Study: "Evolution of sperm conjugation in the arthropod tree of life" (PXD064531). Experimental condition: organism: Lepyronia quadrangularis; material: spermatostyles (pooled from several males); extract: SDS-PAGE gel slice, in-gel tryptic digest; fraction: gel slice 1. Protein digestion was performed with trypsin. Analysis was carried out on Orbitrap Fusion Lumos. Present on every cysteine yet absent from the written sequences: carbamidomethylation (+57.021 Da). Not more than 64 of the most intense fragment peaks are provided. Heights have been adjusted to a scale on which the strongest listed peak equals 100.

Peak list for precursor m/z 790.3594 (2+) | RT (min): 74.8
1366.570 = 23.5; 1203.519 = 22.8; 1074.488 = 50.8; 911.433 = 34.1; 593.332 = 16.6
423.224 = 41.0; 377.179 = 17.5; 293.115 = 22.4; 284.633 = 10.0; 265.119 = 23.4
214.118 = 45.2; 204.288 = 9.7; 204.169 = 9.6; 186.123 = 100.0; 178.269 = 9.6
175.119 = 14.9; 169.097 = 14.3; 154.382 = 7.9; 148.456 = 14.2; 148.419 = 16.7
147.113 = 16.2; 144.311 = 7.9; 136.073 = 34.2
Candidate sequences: {"NVYEYGCTGIFEK": 0.99}
PTMs: only the fixed ones; Formula: C71H102N16O23S; Precursor error: +1.1 ppm; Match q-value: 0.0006; Precursor neutral mass: 1578.704 Da
Ion assignments:
- 136.073: imm. Y
- 147.113: y1
- 186.123: a2
- 214.118: b2
- 265.119: internal-YE-CO
- 293.115: internal-YE
- 377.179: b3
- 423.224: y3
- 593.332: y5
- 911.433: y8
- 1074.488: y9
- 1203.519: y10